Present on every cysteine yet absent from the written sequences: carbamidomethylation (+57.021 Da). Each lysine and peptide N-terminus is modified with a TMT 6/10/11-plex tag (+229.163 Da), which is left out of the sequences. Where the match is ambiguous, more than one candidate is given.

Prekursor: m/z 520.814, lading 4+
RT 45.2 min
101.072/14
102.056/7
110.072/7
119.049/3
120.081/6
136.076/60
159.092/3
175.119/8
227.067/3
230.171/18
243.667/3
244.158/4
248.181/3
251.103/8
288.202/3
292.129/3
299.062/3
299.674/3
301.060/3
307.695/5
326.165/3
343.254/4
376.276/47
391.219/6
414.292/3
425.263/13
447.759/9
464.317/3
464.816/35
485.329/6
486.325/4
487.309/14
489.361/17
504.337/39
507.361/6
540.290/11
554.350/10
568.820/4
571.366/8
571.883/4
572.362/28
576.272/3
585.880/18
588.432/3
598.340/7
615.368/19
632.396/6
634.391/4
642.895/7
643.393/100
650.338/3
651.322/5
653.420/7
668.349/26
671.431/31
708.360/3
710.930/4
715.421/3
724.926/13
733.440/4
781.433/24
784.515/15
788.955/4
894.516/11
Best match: ILDKLEDYQQK (almost certain)
PTMs: only the fixed ones
Calculated mass: 2079.2184 Da
Share of listed intensity explained: 56%
Backbone bonds with an ion: 8 of 10
From protein: Nucleoporin 160 (Nup160, D3ZBL6)
Protein positions: 1382-1392
Protein's organism: Rattus norvegicus
Measured neutral mass: 2079.227 Da
Annotation:
imm Q	101.072
imm E	102.056
imm Y	136.076
intact tag	230.171
y2-NH3^2	244.158
internal YQ	292.129
b1	343.254
y1	376.276
b4^2	464.816
y2-H2O	486.325
y2-NH3	487.309
y2	504.337
b3	571.366
b6^2	585.880
y3-NH3	615.368
y3	632.396
b7-H2O^2	634.391
b7^2	643.393
internal DKLE	715.421
b8^2	724.926
b9^2	788.955

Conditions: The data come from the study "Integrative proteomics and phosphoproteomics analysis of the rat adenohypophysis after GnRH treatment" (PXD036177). The sample under study is from Rattus norvegicus. Conditions of this sample: material: adenohypophysis; multiplexed conditions: negative control and GnRH (gonadorelin) treated. The proteins underwent trypsin digestion. These are HCD spectra acquired on Q Exactive HF.